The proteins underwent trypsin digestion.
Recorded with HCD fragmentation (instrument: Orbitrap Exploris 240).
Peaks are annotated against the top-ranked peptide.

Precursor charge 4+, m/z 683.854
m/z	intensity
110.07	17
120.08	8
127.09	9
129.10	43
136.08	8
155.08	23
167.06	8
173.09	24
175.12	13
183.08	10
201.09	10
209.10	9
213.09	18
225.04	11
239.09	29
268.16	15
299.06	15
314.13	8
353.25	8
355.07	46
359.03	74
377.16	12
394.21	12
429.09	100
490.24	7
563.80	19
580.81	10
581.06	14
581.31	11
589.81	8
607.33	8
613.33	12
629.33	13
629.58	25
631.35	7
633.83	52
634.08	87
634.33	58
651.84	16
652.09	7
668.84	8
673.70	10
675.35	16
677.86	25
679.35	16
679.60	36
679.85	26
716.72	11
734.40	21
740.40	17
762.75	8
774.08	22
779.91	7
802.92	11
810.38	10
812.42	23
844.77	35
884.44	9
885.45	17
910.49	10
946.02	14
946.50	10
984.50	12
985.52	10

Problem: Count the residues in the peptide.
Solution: 24 residues in total.

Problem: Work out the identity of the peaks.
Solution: 634.08 (y(22)++++ isotope) | 634.33 (y(22)++++ 2nd isotope) | 633.83 (y(22)++++) | 679.60 (parent-NH3++++) | 844.77 (y(22)+++) | 679.85 (parent-NH3++++ isotope) | 677.86 (y(11)++) | 173.09 (a(2)) | 812.42 (y(21)+++) | 774.08 (y(20)+++) | 734.40 (y(12)++) | 563.80 (y(9)++) | 110.07 (imm(H)) | 740.40 (y(19)+++) | 679.35 (parent-H2O++++) | 175.12 (y(1)) | 613.33 (y(10)++) | 394.21 (y(6)++) | 802.92 (y(13)++) | 716.72 (y(18)+++) | 183.08 (b(2)-H2O) | 673.70 (y(17)+++) | 201.09 (b(2)) | 910.49 (y(15)++) | 314.13 (int PDT) | 607.33 (y(15)+++)

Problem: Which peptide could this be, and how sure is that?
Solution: EAPDTAEKAKSHLEVPLEENVNRR
P(correct): 99%